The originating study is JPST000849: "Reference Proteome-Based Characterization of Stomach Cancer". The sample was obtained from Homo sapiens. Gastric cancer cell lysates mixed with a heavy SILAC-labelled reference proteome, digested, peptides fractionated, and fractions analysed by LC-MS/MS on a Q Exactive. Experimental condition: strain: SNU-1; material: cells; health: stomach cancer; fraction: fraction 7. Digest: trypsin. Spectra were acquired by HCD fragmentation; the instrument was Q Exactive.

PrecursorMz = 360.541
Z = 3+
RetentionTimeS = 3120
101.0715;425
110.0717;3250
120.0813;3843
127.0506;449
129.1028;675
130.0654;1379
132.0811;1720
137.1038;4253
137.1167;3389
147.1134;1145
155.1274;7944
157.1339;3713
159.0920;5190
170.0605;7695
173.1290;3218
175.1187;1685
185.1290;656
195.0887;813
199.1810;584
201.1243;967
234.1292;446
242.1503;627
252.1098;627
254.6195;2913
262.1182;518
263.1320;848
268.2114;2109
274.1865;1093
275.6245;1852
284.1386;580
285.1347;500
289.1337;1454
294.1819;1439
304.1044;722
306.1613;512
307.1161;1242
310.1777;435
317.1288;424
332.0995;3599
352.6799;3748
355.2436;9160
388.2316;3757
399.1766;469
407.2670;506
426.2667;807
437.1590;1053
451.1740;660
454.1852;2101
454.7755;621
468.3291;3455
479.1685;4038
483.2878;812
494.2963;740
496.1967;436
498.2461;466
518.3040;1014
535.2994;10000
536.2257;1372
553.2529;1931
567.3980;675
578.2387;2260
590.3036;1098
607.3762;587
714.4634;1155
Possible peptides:
* NGGHFVISIK(+8.01) (prob. 0.99)
Modifications: a heavy SILAC label on K10; Chemical formula: C43[13C]6H78N12[15N]2O13; Calculated mass: 1078.6015 Da; Cleavages seen: 9 of 9; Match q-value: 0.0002; Taxon: Homo sapiens; Neutral mass: 1078.601 Da; Order not fixed by the main ion series: none
Peak annotations: y1 (155.1274) | y2 (268.2114) | y3 (355.2436) | y4 (468.3291) | y5 (567.3980) | y6 (714.4634) | y7^2 (426.2667) | y8^2 (454.7755) | y9^2 (483.2878) | y1-H2O (137.1167) | b5-NH3 (496.1967) | internal GGH (252.1098) | internal GGHF (399.1766) | imm. H (110.0717) | imm. F (120.0813)